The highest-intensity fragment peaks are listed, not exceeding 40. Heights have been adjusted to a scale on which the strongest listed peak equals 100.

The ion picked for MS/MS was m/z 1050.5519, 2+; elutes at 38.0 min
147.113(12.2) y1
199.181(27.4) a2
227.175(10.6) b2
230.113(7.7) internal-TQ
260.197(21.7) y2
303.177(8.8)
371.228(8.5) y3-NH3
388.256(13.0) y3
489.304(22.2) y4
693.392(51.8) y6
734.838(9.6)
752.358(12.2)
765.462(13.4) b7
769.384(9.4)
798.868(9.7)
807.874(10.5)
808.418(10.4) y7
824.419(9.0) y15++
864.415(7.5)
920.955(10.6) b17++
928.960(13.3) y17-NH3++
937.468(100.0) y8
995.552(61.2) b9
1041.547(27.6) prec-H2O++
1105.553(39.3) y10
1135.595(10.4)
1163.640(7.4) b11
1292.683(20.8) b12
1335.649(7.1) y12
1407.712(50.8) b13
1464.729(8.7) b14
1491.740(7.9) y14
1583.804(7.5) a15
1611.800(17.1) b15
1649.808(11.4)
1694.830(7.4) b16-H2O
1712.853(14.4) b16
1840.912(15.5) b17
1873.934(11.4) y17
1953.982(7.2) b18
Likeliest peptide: LIPERGVTEPAEDGFTQIK - secure
Mods: none; Mass error: -0.3 ppm; Explained intensity: 88%; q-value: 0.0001; Protein: Orange carotenoid-binding protein (slr1963, P74102); Location: 250-268; Organism: Synechocystis sp.; Precursor neutral mass: 2099.089 Da; Residues whose order the peaks leave open: P3-E4, G6-V7, T8-E9, P10-A11

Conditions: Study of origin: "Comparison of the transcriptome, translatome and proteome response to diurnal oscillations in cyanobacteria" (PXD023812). The sample derives from Synechocystis sp. PCC 6803 substr. GT-I. Conditions of this sample: strain: PCC 6803 substrain GT-I; material: cells; medium: BG-11; setting: turbidostat photobioreactor, artificial day-night light regime, 7% CO2. Proteins were proteolysed with trypsin. The fragmentation method was HCD, and the measurements were made on Q Exactive HF.